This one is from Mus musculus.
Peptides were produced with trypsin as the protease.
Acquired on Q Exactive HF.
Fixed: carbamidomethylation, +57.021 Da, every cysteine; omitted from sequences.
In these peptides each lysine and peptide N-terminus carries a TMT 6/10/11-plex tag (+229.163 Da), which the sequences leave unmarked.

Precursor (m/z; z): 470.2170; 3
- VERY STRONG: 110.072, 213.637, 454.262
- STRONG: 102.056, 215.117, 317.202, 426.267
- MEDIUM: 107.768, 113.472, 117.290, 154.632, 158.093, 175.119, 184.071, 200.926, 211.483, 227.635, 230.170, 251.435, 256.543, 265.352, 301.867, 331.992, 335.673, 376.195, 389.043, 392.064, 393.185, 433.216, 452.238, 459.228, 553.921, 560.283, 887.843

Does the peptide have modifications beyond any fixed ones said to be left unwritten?
Yes. To report: oxidation on M7.

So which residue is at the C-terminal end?
Arginine, R.

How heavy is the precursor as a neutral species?
Using (m/z − 1.00728) × 3, the mass is 1407.629 Da.

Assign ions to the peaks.
175.119 is y1 +R | 376.195 is y3 +SN | 317.202 is b1 +S | 454.262 is b2 +H | 227.635 is b2^2+ | 335.673 is b4^2+ +ES | 393.185 is b5^2+ +D | 158.093 is y1-17 | 459.228 is y4-64 | 560.283 is y5-64 | 426.267 is a2 | 102.056 is immonium E | 110.072 is immonium H | 230.170 is intact tag

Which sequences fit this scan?
SHESDTM[Oxidation]SNR, 99%

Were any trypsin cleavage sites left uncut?
No missed sites.